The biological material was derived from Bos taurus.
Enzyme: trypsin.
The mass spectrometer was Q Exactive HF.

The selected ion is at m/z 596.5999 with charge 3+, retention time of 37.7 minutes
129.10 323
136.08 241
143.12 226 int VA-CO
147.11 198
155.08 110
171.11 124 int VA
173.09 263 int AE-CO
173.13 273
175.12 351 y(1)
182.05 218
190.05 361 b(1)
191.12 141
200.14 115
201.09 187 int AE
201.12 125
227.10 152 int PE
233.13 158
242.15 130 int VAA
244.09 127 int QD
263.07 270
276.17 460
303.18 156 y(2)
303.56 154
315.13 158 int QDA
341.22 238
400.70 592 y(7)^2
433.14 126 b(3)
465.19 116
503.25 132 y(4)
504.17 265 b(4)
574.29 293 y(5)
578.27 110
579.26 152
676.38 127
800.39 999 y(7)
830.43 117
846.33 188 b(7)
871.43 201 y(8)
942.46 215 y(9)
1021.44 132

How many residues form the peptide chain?
Residues: 16.

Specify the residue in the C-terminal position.
Arginine (R)

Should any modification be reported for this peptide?
Yes. The peptide carries the following: acetylation on the N-terminus and oxidation on M1.

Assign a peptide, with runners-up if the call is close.
[+42.0106]-M[+15.9949]QDAENVAAPEAAEQR (high)

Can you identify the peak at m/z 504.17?
The ion observed at m/z 504.17 is b(4). It represents the first 4 residues (MQDA), charge 1+.

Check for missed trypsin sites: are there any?
None.

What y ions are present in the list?
y1, y2, y4, y5, y7, y8 and y9.